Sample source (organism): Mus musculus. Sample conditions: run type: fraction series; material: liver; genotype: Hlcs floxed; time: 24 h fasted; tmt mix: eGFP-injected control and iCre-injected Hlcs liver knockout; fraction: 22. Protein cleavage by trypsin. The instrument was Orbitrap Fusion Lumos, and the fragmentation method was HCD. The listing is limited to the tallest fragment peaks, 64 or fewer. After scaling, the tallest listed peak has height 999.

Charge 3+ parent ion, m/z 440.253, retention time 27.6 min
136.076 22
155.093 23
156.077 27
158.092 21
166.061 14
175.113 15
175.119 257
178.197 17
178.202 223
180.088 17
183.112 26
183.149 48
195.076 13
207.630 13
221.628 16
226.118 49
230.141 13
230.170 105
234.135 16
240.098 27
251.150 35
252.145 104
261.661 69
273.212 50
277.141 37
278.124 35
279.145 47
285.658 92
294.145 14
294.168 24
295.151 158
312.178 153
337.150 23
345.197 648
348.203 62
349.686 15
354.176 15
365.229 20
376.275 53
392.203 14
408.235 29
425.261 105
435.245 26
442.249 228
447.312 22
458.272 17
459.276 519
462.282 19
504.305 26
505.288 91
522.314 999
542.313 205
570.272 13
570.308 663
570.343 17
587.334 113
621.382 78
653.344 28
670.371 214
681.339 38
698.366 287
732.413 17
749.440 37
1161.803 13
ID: (+229.16)-DPQQVPIHR
ID confidence: 99%
Modifications: a TMT 6/10/11-plex tag on the N-terminus
Calculated mass: 1317.7356 Da
Bond coverage: 8 of 8
Precursor neutral mass: 1317.737 Da
Order not shown by the fragments: none
Peak labels:
- 175.12: y1
- 312.18: y2
- 425.26: y3
- 522.31: y4
- 261.66: y4^2+
- 621.38: y5
- 749.44: y6
- 345.20: b1
- 442.25: b2
- 570.31: b3
- 698.37: b4
- 158.09: y1-NH3
- 294.17: y2-H2O
- 295.15: y2-NH3
- 408.24: y3-NH3
- 504.31: y4-H2O
- 505.29: y4-NH3
- 732.41: y6-NH3
- 681.34: b4-NH3
- 542.31: a3
- 670.37: a4
- 226.12: internal PQ
- 251.15: internal IH
- 348.20: internal PIH
- 354.18: internal PQQ
- 230.17: intact tag